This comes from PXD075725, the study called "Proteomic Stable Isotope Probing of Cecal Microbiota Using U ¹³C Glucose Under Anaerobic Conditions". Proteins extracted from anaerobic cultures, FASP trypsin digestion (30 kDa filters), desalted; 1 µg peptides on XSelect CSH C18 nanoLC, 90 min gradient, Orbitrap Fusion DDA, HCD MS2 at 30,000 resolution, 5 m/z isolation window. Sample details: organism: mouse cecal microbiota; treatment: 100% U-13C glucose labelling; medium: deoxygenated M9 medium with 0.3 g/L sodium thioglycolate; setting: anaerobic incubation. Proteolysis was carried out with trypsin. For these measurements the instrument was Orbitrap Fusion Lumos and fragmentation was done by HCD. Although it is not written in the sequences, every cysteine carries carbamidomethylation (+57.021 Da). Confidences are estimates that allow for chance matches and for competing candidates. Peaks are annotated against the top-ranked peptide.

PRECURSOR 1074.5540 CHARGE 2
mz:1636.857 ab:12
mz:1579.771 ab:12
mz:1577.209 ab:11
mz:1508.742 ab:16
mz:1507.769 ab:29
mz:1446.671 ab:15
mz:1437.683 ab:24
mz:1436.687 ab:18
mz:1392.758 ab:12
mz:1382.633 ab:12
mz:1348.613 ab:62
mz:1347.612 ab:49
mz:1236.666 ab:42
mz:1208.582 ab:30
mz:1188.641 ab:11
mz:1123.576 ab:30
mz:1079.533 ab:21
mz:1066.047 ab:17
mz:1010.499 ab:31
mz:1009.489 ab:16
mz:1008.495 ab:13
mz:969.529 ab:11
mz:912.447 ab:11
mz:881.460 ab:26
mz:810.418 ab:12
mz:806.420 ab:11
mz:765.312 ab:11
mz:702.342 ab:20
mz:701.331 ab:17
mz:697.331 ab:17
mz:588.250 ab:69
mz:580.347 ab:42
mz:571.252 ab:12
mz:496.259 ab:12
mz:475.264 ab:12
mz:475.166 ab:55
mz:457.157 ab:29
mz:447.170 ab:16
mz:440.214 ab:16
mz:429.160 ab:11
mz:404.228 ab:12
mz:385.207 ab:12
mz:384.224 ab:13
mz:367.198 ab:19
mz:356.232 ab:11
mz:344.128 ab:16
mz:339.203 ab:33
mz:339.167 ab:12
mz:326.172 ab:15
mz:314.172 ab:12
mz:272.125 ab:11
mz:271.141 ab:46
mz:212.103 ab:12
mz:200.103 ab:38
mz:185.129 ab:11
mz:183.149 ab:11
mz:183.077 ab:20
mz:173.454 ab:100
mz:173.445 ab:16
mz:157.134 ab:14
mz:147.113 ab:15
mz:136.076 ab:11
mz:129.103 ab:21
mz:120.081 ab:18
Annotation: 120.081 (immonium F) | 129.103 (y1-H2O) | 147.113 (y1) | 183.077 (b2-NH3) | 200.103 (b2) | 271.141 (b3) | 272.125 (internal DGV) | 314.172 (internal AIE) | 356.232 (a4) | 367.198 (b4-NH3) | 384.224 (b4) | 385.207 (internal AAIE) | 496.259 (y4) | 697.331 (y6) | 810.418 (y7) | 881.460 (y8) | 912.447 (b9) | 1008.495 (b10-NH3) | 1009.489 (b10-NH3+i) | 1010.499 (y9) | 1066.047 (precursor-NH3^2) | 1123.576 (y10) | 1236.666 (y11) | 1392.758 (y13) | 1507.769 (y14)
Call: QAAIEQDGVILEALSNAMFK
ID confidence: confident, 99%
Lower-ranked matches: none close
Formula: C94H154N24O31S | Intensity explained: 36% | Cleavages seen: 13 of 19 | Measured neutral mass: 2147.093 Da | Residues whose order the peaks leave open: Q1-A2, E5-Q6, G8-V9, S15-N16, A17-F19